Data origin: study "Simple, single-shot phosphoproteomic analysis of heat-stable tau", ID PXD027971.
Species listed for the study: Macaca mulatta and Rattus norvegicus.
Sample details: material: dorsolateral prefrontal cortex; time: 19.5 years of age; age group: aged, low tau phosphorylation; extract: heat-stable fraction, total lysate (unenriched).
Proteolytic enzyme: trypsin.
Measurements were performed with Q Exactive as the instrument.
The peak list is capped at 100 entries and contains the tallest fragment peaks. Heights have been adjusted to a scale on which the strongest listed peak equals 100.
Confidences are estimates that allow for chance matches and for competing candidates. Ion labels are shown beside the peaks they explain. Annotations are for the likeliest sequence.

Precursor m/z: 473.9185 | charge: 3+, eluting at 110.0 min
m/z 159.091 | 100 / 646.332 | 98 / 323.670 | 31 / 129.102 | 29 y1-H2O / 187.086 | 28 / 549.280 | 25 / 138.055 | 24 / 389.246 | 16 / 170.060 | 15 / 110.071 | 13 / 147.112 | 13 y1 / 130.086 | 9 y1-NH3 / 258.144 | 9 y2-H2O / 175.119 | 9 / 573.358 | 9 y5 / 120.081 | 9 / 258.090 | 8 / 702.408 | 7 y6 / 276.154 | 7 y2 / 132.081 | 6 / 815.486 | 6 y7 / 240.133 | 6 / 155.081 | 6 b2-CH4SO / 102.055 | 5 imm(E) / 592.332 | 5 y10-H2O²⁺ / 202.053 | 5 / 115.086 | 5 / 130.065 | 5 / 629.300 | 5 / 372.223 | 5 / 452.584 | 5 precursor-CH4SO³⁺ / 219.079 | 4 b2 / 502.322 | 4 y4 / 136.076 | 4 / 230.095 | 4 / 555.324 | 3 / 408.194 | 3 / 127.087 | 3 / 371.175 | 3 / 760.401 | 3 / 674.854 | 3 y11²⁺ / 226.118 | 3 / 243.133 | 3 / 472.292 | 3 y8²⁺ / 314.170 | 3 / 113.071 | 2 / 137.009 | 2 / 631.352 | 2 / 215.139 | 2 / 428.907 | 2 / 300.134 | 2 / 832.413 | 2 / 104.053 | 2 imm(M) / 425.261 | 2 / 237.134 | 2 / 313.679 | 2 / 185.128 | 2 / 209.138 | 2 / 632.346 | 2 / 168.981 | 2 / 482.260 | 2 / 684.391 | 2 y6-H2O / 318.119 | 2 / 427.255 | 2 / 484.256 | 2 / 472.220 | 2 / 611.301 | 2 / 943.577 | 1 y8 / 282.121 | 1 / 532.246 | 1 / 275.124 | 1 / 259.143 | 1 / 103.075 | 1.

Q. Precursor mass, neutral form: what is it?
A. 1418.734 Da, the result of (m/z minus 1.00728) times 3.

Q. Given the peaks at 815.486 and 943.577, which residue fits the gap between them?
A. The match is lysine (K): gap 128.091, residue mass 128.095.

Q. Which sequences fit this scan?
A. AM[+15.9949]EEKLEALLEK
Conf.: 0.99

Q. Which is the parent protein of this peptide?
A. Microtubule associated protein 1A (MAP1A, F6VXP6, Macaca mulatta), residues 1793 to 1804; number of other genes with the same peptide: 1.

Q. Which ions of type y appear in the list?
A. y1, y2, y4, y5, y6, y7, y8 and y11.

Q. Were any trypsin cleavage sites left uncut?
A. 1 (after K5).

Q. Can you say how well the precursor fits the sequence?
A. The calculated value is m/z 473.9182, and the resulting error is +0.7 ppm.